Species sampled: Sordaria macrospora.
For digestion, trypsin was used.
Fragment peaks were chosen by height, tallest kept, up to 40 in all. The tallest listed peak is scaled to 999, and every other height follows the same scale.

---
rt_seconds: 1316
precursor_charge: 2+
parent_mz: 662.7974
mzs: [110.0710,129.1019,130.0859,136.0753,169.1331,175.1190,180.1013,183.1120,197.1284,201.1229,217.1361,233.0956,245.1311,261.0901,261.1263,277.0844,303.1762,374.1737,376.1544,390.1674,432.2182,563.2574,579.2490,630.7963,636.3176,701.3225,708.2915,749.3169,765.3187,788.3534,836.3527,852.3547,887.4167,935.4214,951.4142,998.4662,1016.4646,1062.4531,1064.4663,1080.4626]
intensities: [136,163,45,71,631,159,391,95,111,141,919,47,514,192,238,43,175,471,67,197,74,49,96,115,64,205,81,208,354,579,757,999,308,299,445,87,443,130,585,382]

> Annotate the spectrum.
y1 (175.1190) | y3 (303.1762) | y4 (432.2182) | y5 (579.2490) | y6 (708.2915) | y7 (765.3187) | y8 (852.3547) | y9 (951.4142) | y10 (1080.4626) | b2 (245.1311) | b3 (374.1737) | y7-CH4SO (701.3225) | y8-CH4SO (788.3534) | y9-CH4SO (887.4167) | y10-CH4SO (1016.4646) | y10-H2O (1062.4531) | a2 (217.1361) | prec-CH4SO++ (630.7963) | internal-ME-CO (233.0956) | internal-ME (261.0901) | internal-EM[Oxidation] (277.0844)

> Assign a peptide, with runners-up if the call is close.
- LMEVSGEM[Oxidation]EGAR	very high, 98%

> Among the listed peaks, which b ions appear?
b2 and b3.